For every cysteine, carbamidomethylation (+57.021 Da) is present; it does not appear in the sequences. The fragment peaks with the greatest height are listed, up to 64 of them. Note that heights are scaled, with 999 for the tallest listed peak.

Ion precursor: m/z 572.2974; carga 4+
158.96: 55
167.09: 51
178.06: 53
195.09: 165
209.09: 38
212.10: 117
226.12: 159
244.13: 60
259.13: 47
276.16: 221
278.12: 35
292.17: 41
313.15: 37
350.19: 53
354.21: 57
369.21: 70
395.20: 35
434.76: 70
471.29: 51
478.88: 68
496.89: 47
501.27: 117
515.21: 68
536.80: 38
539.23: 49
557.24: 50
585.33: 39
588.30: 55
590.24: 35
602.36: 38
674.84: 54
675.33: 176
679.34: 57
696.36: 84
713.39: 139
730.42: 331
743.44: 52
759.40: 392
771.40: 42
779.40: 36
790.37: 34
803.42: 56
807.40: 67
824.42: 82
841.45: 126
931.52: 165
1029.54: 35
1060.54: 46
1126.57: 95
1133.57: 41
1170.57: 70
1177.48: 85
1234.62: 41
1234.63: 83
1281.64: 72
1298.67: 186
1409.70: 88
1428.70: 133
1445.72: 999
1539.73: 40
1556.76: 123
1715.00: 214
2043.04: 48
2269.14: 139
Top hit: DKKVNQQPNTSDKKSSPQKE (0.99)
Monoisotopic mass: 2285.1612 Da; Precursor mass error: -0.3 ppm; Explained intensity: 52%; Protein: Ubiquitin carboxyl-terminal hydrolase 14 (USP14, P54578); Location: 379-398; Protein's organism: Homo sapiens; Neutral mass: 2285.160 Da
Assigned peaks:
PN internal 212.10
b2-H2O 226.12
b2 244.13
y2-NH3 259.13
y2 276.16
PNT internal 313.15
b3-H2O 354.21
b4 471.29
y4 501.27
PNTSD internal 515.21
b5 585.33
y5 588.30
y12(2+) 674.84
y6 675.33
b6-NH3 696.36
b6 713.39
y7 803.42
b7-NH3 824.42
b7 841.45
y8 931.52
y10 1133.57
y11 1234.63
y13-NH3 1428.70
y13 1445.72
y14-NH3 1556.76
y18 2043.04

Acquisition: Species: Homo sapiens. The study maps phosphorylation sites on recombinant human Sgk3 kinase purified from two expression hosts, insect Sf9 cells and human HEK 293T cells, to check stimulation loop, turn motif and hydrophobic motif phosphorylation. Each purified protein was digested with GluC and analysed by LC-MS/MS. Recorded for this sample: strain: HEK 293T cells (expression host); material: purified recombinant Sgk3 protein; extract: GluC digest. Digestion enzyme: Glu-C. Note that the instrument was Q Exactive. Peaks come from MaxQuant's processed lists, in which most multiply charged fragments are given as 1+.